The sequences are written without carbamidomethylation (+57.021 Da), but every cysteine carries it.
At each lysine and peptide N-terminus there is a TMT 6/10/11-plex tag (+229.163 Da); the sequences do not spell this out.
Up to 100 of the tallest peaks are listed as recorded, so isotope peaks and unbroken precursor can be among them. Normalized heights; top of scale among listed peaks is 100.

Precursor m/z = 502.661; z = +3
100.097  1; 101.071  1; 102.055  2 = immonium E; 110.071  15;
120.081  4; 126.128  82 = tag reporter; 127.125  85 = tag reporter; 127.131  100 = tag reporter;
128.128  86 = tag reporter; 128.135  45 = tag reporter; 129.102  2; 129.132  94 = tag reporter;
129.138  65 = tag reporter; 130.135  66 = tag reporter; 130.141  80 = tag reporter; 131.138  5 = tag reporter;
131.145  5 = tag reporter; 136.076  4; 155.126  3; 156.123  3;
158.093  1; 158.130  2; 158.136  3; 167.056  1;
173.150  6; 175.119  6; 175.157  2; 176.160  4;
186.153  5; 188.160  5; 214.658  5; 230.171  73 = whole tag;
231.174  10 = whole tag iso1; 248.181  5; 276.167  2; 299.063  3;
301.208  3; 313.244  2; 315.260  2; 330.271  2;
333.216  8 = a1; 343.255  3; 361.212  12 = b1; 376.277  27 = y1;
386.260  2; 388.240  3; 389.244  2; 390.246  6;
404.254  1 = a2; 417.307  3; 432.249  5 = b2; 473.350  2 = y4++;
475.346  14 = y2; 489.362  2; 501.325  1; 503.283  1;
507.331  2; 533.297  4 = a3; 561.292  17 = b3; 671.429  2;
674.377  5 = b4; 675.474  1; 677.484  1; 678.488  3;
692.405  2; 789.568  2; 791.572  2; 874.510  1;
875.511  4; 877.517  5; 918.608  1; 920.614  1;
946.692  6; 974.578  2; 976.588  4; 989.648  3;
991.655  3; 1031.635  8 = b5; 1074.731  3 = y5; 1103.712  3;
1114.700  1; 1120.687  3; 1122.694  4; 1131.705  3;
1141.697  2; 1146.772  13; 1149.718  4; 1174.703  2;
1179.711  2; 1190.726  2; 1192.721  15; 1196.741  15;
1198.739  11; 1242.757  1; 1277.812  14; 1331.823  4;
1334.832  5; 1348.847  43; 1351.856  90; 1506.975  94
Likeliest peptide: MAEIKVK (secure, 99%)
Formula: C60[13C]12H127N12[15N]3O16S; Share of listed intensity explained: 65%; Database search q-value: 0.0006; Source protein: Condensin complex subunit 3 (NCAPG, Q9BPX3); Species: Homo sapiens; Observed mass: 1504.961 Da; Residues whose order the peaks leave open: none

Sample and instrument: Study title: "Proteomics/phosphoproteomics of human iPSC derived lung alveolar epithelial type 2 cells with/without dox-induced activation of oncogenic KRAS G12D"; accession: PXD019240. organism=Homo sapiens. Sample conditions: strain: iPSC line with NKX2-1 GFP and SFTPC tdTomato reporters; material: iPSC-derived alveolar epithelial type 2 cells; genotype: doxycycline-inducible KRAS G12D in AAVS1; extract: whole proteome; tmt mix: doxycycline vs vehicle. The sample was digested using trypsin. These spectra were measured on Q Exactive HF-X. Charge deconvolution was applied to those fragments whose charge was readable.